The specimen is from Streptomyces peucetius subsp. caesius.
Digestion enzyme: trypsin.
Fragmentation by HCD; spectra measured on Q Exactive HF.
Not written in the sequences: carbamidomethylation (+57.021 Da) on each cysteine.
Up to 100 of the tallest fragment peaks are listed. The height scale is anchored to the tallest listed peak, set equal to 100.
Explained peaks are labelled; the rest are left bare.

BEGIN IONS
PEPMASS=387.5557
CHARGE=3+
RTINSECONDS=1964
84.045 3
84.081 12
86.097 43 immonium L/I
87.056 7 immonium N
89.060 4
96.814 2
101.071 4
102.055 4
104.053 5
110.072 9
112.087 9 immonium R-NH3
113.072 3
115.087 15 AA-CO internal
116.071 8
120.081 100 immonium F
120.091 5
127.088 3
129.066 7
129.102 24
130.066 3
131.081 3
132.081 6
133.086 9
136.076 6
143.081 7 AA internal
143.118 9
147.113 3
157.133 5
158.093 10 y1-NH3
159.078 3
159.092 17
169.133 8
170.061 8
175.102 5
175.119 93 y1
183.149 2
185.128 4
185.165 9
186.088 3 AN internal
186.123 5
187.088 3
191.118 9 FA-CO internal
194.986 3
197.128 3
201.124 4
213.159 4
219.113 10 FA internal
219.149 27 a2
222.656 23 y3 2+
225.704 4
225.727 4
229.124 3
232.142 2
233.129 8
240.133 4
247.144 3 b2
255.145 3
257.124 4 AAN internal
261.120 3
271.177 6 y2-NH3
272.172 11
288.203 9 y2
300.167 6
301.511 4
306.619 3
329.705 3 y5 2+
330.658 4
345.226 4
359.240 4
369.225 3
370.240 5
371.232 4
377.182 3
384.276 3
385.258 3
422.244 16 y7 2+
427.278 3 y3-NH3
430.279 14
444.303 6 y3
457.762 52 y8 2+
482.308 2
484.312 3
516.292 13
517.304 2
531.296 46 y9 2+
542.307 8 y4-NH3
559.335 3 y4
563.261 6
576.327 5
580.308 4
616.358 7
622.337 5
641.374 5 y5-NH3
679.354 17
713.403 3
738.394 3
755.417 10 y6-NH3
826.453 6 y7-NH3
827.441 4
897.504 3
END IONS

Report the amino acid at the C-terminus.
R = arginine.

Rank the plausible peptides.
1. VFAANVDRLR - 99%